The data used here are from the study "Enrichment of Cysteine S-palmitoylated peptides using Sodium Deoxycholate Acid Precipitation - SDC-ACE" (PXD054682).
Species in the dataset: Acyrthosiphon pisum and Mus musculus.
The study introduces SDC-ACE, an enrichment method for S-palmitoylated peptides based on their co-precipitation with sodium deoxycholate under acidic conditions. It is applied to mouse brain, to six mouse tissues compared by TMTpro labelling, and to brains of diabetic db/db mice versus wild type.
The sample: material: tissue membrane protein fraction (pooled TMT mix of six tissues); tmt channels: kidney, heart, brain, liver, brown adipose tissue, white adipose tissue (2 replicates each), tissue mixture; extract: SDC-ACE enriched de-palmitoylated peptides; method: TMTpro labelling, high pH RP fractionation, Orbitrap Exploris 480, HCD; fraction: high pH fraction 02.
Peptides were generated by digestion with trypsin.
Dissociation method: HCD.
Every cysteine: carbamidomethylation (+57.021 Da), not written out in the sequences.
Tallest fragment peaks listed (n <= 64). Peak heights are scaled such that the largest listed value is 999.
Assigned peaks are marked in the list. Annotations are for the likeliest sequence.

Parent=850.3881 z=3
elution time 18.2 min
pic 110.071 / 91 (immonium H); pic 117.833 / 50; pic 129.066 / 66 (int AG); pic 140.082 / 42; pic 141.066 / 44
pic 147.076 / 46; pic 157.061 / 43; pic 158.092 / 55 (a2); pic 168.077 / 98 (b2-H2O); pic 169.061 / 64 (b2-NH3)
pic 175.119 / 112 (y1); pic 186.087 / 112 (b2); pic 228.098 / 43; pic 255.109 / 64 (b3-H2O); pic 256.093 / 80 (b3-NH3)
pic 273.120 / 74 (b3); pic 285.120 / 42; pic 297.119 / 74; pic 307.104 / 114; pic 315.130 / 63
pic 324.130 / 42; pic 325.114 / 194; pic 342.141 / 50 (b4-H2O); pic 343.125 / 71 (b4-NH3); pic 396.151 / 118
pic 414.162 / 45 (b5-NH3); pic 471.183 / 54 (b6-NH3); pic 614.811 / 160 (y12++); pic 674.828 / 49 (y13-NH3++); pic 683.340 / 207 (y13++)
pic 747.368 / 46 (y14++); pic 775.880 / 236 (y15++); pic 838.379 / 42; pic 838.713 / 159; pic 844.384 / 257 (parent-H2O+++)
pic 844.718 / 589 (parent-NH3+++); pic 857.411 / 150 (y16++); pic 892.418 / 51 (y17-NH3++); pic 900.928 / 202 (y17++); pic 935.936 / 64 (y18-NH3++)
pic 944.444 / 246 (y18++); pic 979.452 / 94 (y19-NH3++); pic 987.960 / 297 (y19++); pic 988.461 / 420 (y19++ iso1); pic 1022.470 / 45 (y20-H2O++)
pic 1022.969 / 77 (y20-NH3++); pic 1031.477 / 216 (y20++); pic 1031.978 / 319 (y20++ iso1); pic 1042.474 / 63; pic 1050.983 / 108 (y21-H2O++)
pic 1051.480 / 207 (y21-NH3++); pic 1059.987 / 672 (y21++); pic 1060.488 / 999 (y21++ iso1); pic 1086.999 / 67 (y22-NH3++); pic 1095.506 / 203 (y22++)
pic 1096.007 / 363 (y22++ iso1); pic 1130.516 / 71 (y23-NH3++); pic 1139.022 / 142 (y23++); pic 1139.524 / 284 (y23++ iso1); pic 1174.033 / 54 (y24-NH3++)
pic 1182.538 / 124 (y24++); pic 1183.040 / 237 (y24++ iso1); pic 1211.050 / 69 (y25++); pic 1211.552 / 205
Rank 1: QGSSAGSSSSYGQHGSGSRQSLGHSR, probability 99%
Mods: none
Error: +1.0 ppm
Explained intensity: 86%
Cleavages seen: 15 of 25
Species: Homo sapiens
Neutral mass: 2548.142 Da
Residues the ladder does not order: G15-S25